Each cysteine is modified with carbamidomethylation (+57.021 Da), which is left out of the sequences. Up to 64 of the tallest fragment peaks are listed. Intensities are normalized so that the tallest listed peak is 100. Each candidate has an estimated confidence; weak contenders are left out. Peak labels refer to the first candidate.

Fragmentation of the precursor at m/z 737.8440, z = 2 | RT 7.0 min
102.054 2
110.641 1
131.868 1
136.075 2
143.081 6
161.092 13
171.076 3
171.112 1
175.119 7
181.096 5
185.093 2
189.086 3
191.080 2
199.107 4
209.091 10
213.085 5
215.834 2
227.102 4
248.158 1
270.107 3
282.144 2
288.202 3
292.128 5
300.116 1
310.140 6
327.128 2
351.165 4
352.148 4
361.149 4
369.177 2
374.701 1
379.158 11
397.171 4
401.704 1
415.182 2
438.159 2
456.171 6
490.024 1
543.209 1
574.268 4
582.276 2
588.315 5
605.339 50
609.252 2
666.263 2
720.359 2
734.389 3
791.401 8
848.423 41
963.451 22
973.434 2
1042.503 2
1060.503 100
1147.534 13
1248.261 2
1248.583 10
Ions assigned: [(102.05, "a_1"), (136.08, "immonium Y"), (161.09, "internal-TS-CO"), (171.08, "internal-TS-H2O"), (175.12, "y_1"), (185.09, "internal-SP"), (189.09, "internal-TS"), (199.11, "a_2"), (209.09, "b_2-H2O"), (213.09, "internal-PD"), (227.10, "b_2"), (270.11, "internal-PDG"), (288.20, "y_2"), (300.12, "internal-SPD"), (310.14, "b_3-H2O"), (327.13, "internal-PDGG"), (397.17, "b_4-H2O"), (415.18, "b_4"), (456.17, "internal-PDGGE"), (574.27, "y_11 2+"), (588.32, "y_5-NH3"), (605.34, "y_5"), (609.25, "b_6-H2O"), (791.40, "y_7"), (848.42, "y_8"), (963.45, "y_9"), (1060.50, "y_10"), (1147.53, "y_11"), (1248.58, "y_12")]
Likeliest peptide: EPTSPDGGEPGYIR
How sure: almost certain, 99%
Share of listed intensity explained: 82% | Backbone bonds with an ion: 9 of 13 | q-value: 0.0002 | Neutral mass: 1473.673 Da | Order not shown by the fragments: E1-P2, G8-E9, P10-Y12

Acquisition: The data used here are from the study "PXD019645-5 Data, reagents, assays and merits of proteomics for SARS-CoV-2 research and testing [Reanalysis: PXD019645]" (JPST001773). The proteins underwent trypsin digestion. Note that the instrument was Orbitrap Fusion Lumos.